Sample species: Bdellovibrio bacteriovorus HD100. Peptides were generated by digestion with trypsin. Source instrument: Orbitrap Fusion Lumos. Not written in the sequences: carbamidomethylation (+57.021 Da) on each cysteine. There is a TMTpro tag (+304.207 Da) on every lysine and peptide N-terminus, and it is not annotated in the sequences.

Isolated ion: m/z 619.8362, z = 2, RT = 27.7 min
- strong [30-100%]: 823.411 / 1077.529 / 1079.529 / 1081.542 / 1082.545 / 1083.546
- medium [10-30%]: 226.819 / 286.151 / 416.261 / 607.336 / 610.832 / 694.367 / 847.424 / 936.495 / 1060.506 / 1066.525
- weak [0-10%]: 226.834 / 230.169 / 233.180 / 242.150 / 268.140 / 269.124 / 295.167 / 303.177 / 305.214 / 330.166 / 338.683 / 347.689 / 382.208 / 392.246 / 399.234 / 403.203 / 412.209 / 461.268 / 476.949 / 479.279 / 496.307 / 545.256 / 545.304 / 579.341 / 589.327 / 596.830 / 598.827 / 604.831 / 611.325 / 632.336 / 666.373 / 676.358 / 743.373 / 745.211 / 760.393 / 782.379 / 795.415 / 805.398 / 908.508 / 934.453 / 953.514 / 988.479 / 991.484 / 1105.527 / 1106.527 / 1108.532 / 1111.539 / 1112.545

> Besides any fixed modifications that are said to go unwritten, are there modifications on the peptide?
No modifications to list.

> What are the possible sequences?
1) SSQSELQR (prob. 0.99)

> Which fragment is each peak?
286.15 -> y_2-NH3+, 303.18 -> y_2+, 305.21 -> cleaved tag, 330.17 -> SEL internal, 392.25 -> b_1+, 399.23 -> y_3-NH3+, 416.26 -> y_3+, 461.27 -> b_2-H2O+, 479.28 -> b_2+, 545.30 -> y_4+, 579.34 -> a_3+, 589.33 -> b_3-H2O+, 607.34 -> b_3+, 610.83 -> prec-H2O++, 611.33 -> prec-NH3++, 632.34 -> y_5+, 666.37 -> a_4+, 676.36 -> b_4-H2O+, 694.37 -> b_4+, 743.37 -> y_6-NH3+, 760.39 -> y_6+, 795.42 -> a_5+, 805.40 -> b_5-H2O+, 823.41 -> b_5+, 847.42 -> y_7+, 936.50 -> b_6+

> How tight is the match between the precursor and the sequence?
Calculated m/z: 619.8366; error: -0.7 ppm.